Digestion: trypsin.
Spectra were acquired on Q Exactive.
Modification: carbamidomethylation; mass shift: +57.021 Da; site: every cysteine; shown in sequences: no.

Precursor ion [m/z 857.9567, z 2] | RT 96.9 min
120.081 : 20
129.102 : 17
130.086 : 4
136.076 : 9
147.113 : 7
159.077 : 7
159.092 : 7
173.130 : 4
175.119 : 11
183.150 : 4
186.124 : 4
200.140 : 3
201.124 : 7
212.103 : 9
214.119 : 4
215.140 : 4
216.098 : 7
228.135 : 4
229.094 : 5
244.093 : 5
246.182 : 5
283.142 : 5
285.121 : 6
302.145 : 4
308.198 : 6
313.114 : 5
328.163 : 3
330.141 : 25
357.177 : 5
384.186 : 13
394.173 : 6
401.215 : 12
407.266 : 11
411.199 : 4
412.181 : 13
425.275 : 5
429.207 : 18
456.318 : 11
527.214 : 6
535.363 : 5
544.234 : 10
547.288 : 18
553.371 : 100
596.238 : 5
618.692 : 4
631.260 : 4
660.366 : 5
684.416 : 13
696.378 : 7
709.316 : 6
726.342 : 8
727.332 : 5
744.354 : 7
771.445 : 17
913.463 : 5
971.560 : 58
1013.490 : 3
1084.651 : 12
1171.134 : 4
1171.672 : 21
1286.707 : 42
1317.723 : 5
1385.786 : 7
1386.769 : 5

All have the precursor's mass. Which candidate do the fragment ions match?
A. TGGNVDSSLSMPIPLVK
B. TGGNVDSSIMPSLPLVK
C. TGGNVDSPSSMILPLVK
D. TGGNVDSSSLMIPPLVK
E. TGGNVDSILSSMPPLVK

It is E, TGGNVDSILSSMPPLVK. b and y ions matched in the spectrum: 13 for A, 13 for B, 13 for C, 14 for D and 16 for E.

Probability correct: 99%
Fragment annotation:
- 553.371: y5
- 971.560: y9
- 1286.707: y12
- 330.141: b4
- 1171.672: y11
- 429.207: b5
- 129.102: y1-H2O
- 771.445: y7
- 412.181: b5-NH3
- 684.416: y6
- 1084.651: y10
- 401.215: a5
- 456.318: y4
- 407.266: internal PPLV
- 544.234: b6
- 726.342: b8-H2O
- 216.098: b3
- 147.113: y1
- 159.077: b2
- 201.124: internal SI
- 744.354: b8
- 308.198: internal PPL
- 527.214: b6-NH3
- 313.114: b4-NH3
- 727.332: b8-NH3
- 229.094: internal GGN
- 246.182: y2
- 411.199: b5-H2O
- 130.086: y1-NH3
- 302.145: a4
- 214.119: internal NV
- 173.130: internal SI-CO
- 186.124: internal NV-CO
- 328.163: internal GGNV
- 1013.490: b11-H2O